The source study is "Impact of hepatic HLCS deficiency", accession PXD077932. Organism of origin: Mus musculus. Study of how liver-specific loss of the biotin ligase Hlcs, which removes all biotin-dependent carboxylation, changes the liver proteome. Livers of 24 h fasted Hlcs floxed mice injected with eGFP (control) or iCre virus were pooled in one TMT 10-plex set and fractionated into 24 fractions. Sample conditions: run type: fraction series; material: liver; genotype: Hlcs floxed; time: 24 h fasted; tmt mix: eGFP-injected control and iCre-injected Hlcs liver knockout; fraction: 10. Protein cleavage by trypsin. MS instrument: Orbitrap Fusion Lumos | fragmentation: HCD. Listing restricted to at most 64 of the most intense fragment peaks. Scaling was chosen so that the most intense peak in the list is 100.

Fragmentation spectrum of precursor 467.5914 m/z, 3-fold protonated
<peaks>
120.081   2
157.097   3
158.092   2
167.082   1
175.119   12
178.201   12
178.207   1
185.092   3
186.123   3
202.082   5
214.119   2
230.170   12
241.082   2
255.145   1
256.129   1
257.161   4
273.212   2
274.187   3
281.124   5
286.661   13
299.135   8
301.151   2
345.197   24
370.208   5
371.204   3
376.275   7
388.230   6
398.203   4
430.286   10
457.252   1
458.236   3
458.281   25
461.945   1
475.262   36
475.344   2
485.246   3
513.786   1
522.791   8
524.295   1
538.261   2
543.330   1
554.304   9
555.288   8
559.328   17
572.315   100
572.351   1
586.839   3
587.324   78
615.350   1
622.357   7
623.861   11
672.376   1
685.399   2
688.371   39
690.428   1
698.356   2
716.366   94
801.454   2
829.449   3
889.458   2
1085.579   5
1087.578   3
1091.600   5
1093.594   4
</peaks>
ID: [TMT6plex]-DLEEIPSNVR (firm, 99%)
Elemental formula: C57[13C]4H102N15[15N]O21
Monoisotopic mass: 1399.7510 Da
Precursor mass error: +1.0 ppm
Intensity explained: 85%
Species: Mus musculus
Order taken from the database: none
Fragment ions:
int. PS-28: 157.097
y1-17: 158.092
int. PS-18: 167.082
y1: 175.119
int. PS: 185.092
int. NV-28: 186.123
int. SN: 202.082
int. NV: 214.119
tag ion: 230.170
y2-17: 257.161
y2: 274.187
int. PSN-18: 281.124
y5(2+): 286.661
int. PSN: 299.135
int. SNV: 301.151
b1: 345.197
y3-17: 371.204
y3: 388.230
int. PSNV: 398.203
a2: 430.286
y4-18: 457.252
y4-17: 458.236
b2: 458.281
y4: 475.262
y5-18: 554.304
y5-17: 555.288
a3: 559.328
y5: 572.315
b3: 587.324
y6: 685.399
a4: 688.371
b4-18: 698.356
b4: 716.366
a5: 801.454
b5: 829.449